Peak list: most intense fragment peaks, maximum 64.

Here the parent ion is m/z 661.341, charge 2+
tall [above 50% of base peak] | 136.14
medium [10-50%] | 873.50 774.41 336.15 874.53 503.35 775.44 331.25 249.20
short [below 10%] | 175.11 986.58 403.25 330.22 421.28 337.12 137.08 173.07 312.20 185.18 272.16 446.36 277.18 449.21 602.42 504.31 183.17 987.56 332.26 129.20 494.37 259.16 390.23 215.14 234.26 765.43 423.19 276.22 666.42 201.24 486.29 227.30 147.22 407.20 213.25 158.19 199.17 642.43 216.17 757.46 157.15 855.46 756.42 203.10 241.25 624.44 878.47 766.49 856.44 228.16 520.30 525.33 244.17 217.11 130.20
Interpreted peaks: y(1) = 175.11; y(2) = 276.22; y(4) = 446.36; y(5) = 503.35; y(6) = 602.42; y(7)(2+) = 330.22; y(8) = 774.41; y(9) = 873.50; y(10) = 986.58; b(2) = 173.07; b(3) = 336.15; b(4) = 449.21; y(1)-18 = 157.15; y(1)-17 = 158.19; y(2)-17 = 259.16; y(5)-17 = 486.29; y(7)-17 = 642.43; y(8)-18 = 756.42; y(8)-17 = 757.46; y(9)-18 = 855.46; a(4) = 421.28; immonium Y = 136.14; y(5) isotope = 504.31; y(8) isotope = 775.44; y(9) isotope = 874.53; y(10) isotope = 987.56
Leading candidate: GDYIVDGVGGLTR (confidence 99%)
PTMs: none
Molecular formula: C57H92N16O20
Monoisotopic mass: 1320.6674 Da
Explained intensity: 73%
Cleavages seen: 10 of 12
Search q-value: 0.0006
Order taken from the database: G1-D2, G10-L11

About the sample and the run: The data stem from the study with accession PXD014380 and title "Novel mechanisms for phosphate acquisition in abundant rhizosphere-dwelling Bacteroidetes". Sample origin: Flavobacterium sp. 316. Sample details: strain: DSM2064 (UW101); treatment: phosphate deplete; dose: 50 µM KH2PO4; medium: Minimal A medium with glucose. Enzymatic digestion was performed using trypsin. Note that the instrument was Orbitrap Fusion ETD. Fragments were measured at unit resolution, so match them within 0.5 m/z.